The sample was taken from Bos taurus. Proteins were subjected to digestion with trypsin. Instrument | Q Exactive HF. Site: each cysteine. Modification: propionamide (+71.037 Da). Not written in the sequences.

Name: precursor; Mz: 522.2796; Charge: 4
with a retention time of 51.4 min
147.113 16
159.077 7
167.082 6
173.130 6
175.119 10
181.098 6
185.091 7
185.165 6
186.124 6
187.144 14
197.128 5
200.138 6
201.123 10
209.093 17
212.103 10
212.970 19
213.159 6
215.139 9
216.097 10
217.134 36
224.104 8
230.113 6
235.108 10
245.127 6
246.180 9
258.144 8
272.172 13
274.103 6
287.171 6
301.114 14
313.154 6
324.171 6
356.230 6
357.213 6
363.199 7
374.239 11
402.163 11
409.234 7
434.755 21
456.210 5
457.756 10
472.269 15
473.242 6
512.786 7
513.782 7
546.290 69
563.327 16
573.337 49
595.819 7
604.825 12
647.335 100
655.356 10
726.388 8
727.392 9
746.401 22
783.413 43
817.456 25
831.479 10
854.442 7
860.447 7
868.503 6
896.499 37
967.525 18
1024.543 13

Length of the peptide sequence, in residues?
Peptide length = 21 residues.

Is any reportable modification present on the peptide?
None.

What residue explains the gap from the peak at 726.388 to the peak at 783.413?
The interval measures 57.025 and matches glycine (G), residue mass 57.021.

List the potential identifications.
1. AGIAHLYGIAGTTNVTGDQVK, 99%

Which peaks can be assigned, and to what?
y6 647.335
y5 546.290
b8 783.413
b9 896.499
y7 746.401
b10 967.525
y1 147.113
b6 563.327
int(GDQ) 301.114
b11 1024.543
b13-H2O^2 604.825
y3 374.239
int(TGDQ) 402.163
int(VT) 201.123
int(AGT-H2O) 212.103
int(TN) 216.097
y2 246.180
b7 726.388
int(VTG) 258.144
y8 860.447
int(GT) 159.077
b11^2 512.786
int(VT-CO) 173.130
int(AGT) 230.113
int(TGD) 274.103
y3-H2O 356.230
a9 868.503
y6^2 324.171
y3-NH3 357.213

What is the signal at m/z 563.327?
m/z 563.327 corresponds to b6, i.e. the first 6 residues (AGIAHL), charge 1+.